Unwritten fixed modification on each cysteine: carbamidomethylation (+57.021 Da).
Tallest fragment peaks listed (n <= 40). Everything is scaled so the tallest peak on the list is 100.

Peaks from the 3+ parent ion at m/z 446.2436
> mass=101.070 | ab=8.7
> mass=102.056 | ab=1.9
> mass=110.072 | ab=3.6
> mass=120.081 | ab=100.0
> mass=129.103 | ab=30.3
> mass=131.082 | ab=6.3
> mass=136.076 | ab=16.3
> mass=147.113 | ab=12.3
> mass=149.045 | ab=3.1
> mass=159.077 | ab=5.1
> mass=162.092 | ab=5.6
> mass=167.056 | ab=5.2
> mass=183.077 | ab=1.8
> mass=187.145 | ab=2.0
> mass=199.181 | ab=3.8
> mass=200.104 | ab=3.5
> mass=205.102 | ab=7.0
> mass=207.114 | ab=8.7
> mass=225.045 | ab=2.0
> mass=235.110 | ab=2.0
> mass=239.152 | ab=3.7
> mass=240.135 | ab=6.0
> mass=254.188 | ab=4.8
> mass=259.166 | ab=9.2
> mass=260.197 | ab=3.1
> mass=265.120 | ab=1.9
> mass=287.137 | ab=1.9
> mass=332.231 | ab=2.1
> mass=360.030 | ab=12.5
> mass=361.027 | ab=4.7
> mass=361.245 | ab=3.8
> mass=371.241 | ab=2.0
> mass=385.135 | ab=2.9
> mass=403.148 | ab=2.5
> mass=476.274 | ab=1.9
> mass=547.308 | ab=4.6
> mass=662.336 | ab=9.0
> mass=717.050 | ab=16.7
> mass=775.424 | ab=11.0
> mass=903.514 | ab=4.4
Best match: FSAQKIDADTLK
Probability correct: 99%
Mods: none
Monoisotopic mass: 1335.7034 Da
Mass error: +4.1 ppm
Explained intensity: 65%
Bonds covered: 9 of 11
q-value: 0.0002
Protein match: Nitroreductase family protein (FUT82_07245, A0A0B7GP72)
Location: 17-28
Observed mass: 1335.709 Da
Residues whose order the peaks leave open: F1-S2, A3-Q4
Identified fragments: 101.070 -> Imm-Q, 120.081 -> Imm-F, 129.103 -> y1-H2O, 131.082 -> SA-CO internal, 147.113 -> y1, 159.077 -> SA internal, 200.104 -> AQ internal, 207.114 -> a2, 235.110 -> b2, 260.197 -> y2, 287.137 -> SAQ internal, 361.245 -> y3, 403.148 -> DADT internal, 476.274 -> y4, 547.308 -> y5, 662.336 -> y6, 775.424 -> y7, 903.514 -> y8

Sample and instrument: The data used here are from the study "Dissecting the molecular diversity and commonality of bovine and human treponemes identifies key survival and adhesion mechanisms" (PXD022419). Sample conditions: material: cell pellet. The digestion used trypsin. The measurements were made on Q Exactive.